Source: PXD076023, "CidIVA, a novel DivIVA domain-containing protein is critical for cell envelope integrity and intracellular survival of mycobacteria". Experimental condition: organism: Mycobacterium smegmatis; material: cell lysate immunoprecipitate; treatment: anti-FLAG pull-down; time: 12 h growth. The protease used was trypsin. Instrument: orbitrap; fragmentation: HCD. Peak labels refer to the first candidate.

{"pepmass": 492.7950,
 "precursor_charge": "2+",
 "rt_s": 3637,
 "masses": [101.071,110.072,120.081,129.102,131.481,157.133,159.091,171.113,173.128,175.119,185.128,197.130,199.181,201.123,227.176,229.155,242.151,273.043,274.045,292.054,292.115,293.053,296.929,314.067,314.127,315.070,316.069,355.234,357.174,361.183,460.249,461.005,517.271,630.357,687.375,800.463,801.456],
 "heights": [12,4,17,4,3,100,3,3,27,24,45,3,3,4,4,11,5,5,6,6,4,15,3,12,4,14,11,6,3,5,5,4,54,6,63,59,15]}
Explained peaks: 175.119 -> y1 +R, 361.183 -> y3 +GE, 460.249 -> y4 +V, 517.271 -> y5 +G, 630.357 -> y6 +I, 687.375 -> y7 +G, 800.463 -> y8 +L, 185.128 -> b2 +AI, 355.234 -> b4 +LG, 157.133 -> a2, 171.113 -> int(LG), 199.181 -> int(IL-CO), 227.176 -> int(IL)
Rank 1: AILGIGVGER
Match confidence: 0.99
Mods: none; Elemental formula: C43H77N13O13; Precursor mass error: -0.9 ppm; Bonds covered: 7 of 9; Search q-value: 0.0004